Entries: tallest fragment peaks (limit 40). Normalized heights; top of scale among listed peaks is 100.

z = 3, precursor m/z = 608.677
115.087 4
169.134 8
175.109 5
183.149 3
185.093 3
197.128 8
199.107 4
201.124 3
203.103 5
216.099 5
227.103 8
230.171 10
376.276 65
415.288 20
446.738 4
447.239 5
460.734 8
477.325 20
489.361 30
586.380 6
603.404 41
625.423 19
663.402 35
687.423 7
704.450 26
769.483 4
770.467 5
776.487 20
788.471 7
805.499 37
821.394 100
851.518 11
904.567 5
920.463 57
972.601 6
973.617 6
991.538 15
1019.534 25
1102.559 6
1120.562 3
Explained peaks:
ion	m/z
internal TT-28	175.109
internal TT-18	185.093
internal VT	201.124
internal TT	203.103
internal TN	216.099
intact tag	230.171
y1	376.276
b8^2+	460.734
y2	489.361
y3-17	586.380
y3	603.404
y4-17	687.423
y4	704.450
y5-17	788.471
y5	805.499
b7	821.394
y6	904.567
b8	920.463
a9	991.538
b9	1019.534
b10-18	1102.559
Sequence: FRGPFTDVVTTNLK[TMT6plex] 99%
Modified residues: a TMT 6/10/11-plex tag on K14
Molecular formula: C81[13C]4H135N20[15N]O23
Intensity explained: 71%
Backbone bonds with an ion: 7 of 13
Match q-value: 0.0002
Protein: Vesicle-associated membrane protein-associated protein B (Vapb, Q9QY76)
Location: 18-31
Taxon: Mus musculus
Observed mass: 1823.009 Da
Stretches of unproven order: F1-D7

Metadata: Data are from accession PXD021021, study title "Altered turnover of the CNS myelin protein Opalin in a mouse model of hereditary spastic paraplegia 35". organism=Mus musculus. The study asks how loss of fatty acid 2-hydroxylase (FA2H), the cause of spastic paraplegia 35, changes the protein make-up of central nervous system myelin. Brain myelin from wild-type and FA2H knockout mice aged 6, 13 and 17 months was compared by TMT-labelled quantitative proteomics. Protein cleavage by trypsin. The mass spectrometer was LTQ Orbitrap Velos. Fragment peaks have been charge-reduced to 1+ wherever their charge could be determined.